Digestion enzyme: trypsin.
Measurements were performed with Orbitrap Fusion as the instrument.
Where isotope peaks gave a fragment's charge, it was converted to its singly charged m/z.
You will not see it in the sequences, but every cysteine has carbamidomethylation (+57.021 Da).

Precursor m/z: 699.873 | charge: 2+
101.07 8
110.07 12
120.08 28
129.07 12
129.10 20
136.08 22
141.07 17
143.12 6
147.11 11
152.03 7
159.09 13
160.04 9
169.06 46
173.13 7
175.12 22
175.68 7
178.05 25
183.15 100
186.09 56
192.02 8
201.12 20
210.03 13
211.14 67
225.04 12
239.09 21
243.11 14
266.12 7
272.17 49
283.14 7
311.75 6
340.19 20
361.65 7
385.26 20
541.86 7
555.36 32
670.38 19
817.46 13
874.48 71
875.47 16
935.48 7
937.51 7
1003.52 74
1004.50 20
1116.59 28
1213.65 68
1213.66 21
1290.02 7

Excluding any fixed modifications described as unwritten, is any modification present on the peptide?
No reportable modification.

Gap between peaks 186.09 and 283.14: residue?
The spacing comes out at 97.05. That corresponds to proline (P), residue mass 97.05.

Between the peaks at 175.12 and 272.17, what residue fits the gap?
Here the gap is 97.05, a match for proline (P) with its residue mass of 97.05.

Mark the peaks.
immonium Q	101.07
immonium F	120.08
b2-NH3	169.06
y1	175.12
int PL-CO	183.15
b2	186.09
int PL	211.14
b3-NH3	266.12
y2	272.17
b3	283.14
int PLE	340.19
y3	385.26
y5	555.36
y6	670.38
y7	817.46
y8	874.48
y9	1003.52
y10	1116.59
y11	1213.65

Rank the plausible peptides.
1. GQPLEGFDAVIPR, 99%

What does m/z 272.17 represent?
The ion y2 accounts for m/z 272.17: the last 2 residues (PR), charge 1+.

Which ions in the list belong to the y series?
y1, y2, y3, y5, y6, y7, y8, y9, y10 and y11.

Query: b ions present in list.
b2 and b3.